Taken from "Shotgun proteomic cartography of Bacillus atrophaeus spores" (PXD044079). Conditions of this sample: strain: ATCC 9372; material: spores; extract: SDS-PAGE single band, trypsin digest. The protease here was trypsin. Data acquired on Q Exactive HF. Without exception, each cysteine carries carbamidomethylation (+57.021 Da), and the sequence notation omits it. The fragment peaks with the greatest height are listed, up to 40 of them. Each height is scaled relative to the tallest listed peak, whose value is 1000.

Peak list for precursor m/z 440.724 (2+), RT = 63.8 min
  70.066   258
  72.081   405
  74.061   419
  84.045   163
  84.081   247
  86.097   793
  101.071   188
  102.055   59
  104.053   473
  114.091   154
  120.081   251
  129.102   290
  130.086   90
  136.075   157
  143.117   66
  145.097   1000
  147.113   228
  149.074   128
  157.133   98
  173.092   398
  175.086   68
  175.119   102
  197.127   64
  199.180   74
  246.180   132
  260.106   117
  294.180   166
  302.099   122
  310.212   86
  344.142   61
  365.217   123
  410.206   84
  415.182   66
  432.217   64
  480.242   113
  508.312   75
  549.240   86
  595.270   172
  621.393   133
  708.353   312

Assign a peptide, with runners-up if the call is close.
TALDDAFK
Match confidence: very strong, 99%
Other contenders: none

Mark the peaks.
147.11 y1
294.18 y2
365.22 y3
480.24 y4
595.27 y5
708.35 y6
173.09 b2
129.10 y1-H2O
130.09 y1-NH3
74.06 a1
145.10 a2
302.10 int DDA
344.14 int LDD
415.18 int ALDD
84.08 Imm-K-NH3
86.10 Imm-L/I
120.08 Imm-F

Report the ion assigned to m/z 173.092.
m/z 173.092 = b2; the first 2 residues (TA), charge 1+.

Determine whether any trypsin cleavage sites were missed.
No, none.